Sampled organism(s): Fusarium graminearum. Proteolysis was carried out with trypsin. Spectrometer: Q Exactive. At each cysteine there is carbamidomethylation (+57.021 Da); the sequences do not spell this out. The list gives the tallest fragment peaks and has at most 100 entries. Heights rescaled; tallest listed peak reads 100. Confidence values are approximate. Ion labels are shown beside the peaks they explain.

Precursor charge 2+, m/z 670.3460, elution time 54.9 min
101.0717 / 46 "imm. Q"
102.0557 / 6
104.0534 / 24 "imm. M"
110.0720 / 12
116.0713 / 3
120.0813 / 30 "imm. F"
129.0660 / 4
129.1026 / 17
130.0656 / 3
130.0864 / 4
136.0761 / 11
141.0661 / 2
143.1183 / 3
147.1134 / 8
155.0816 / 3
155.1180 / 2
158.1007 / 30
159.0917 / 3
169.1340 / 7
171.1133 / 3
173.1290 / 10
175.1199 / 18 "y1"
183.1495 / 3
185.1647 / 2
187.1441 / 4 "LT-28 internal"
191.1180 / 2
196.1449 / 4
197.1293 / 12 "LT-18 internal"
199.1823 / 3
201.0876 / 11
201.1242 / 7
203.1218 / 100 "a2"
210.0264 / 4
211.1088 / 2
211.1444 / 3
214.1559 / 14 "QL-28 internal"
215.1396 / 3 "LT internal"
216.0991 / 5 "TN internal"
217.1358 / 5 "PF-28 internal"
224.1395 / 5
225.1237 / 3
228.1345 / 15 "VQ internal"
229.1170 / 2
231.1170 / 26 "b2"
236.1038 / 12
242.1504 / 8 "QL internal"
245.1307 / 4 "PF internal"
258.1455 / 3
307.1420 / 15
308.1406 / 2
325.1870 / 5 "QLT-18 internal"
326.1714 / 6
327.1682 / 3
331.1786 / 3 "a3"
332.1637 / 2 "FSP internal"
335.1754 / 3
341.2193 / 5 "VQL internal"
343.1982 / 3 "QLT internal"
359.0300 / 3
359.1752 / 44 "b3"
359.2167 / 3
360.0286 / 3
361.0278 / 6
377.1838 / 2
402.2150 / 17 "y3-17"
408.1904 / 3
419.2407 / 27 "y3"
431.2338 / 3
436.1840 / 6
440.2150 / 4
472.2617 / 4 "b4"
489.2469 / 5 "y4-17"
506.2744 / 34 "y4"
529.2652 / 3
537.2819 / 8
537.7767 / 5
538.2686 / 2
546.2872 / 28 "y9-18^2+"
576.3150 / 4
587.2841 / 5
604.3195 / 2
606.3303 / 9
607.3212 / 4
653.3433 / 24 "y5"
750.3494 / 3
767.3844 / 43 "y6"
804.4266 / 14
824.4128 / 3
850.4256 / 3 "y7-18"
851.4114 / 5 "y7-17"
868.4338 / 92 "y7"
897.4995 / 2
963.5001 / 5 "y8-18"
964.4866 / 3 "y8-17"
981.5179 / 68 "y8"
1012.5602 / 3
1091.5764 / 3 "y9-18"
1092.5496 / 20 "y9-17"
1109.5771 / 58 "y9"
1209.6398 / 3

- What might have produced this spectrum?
  MVQLTNFSPFR
Confidence: almost certain
Not ruled out: none

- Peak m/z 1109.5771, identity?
  The peak at m/z 1109.5771 is y9: the last 9 residues (QLTNFSPFR), charge 1+.

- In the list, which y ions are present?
  y1, y3, y4, y5, y6, y7, y8 and y9.